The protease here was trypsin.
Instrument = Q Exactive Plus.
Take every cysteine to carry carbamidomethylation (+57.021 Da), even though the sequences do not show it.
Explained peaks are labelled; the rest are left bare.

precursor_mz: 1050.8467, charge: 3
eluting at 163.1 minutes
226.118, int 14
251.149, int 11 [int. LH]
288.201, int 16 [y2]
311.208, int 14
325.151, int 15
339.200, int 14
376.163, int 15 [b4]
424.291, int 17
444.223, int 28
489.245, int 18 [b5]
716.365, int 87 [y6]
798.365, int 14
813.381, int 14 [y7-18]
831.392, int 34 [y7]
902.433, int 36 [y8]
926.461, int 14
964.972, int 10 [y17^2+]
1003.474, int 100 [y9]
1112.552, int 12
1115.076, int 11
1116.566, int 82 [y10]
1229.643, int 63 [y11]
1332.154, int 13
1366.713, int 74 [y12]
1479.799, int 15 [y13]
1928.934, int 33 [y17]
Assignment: GFGNLGTEFWLGNDYLHLLTAN(deam)GNQELR
Estimated confidence: very likely
Modified residues: deamidation on N22
Mass error: -0.8 ppm
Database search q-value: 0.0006
Precursor neutral mass: 3149.518 Da
Residues the ladder does not order: G1-N4, G6-L11, G12-Y15, G23-E26, L27-R28